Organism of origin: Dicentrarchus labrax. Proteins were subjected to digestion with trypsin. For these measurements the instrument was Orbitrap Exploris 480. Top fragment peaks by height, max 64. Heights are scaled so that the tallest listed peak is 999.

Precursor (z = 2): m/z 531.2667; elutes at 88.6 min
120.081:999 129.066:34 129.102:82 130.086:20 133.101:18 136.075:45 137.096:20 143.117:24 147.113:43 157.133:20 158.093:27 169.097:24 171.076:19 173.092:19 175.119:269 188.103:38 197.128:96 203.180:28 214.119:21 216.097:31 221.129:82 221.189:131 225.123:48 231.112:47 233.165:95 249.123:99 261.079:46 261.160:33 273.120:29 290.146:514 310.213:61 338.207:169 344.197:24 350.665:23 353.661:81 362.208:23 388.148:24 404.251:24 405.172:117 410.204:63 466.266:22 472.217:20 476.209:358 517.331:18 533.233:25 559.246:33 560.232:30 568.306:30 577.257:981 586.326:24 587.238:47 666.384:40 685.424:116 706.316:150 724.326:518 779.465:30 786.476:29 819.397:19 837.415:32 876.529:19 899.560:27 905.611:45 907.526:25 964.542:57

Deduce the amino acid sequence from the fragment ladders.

The 2+ precursor ion, m/z 531.2667, has neutral mass 1060.519 Da.

Reading from the C-terminal end, the y series starts at water plus a proton (19.018):
y1 175.119: +156.101 = R
y2 290.146: +115.027 = D
y3 405.172: +115.026 = D
y4 476.209: +71.037 = A
y5 577.257: +101.048 = T
y6 724.326: +147.069 = F
y7 837.415: +113.089 = L/I
Interval from the last y ion to the full peptide (MH+): 224.11 = an unread stretch

With a proton (1.007) as the starting point, the b ladder from the N-terminus reads:
b? 225.123: +224.116 = an unread stretch
b? 338.207: +113.084 = L/I
b? 586.326: +248.119 = possibly F + T (order not shown)

Combined: <224.116>LFTADDR. These steps give only the mass of each gap. L stands for leucine or isoleucine, which have the same mass.

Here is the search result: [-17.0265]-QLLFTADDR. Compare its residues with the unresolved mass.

The gap of 224.116 is [-17.0265]-QL, calculated 224.116.
The peptide's calculated mass is 1060.519 Da.

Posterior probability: 0.99
Identified fragments: 175.119 (y1); 290.146 (y2); 405.172 (y3); 476.209 (y4); 577.257 (y5); 724.326 (y6); 837.415 (y7); 225.123 (b2); 338.207 (b3); 586.326 (b5); 158.093 (y1-NH3); 273.120 (y2-NH3); 388.148 (y3-NH3); 559.246 (y5-H2O); 560.232 (y5-NH3); 706.316 (y6-H2O); 353.661 (y6-H2O++); 819.397 (y7-H2O); 410.204 (y7-H2O++); 197.128 (a2); 310.213 (a3); 173.092 (TA internal); 221.129 (FT-CO internal); 231.112 (FT-H2O internal); 233.165 (LF-CO internal); 249.123 (FT internal); 261.160 (LF internal); 344.197 (LFT-H2O internal); 362.208 (LFT internal); 120.081 (immonium F)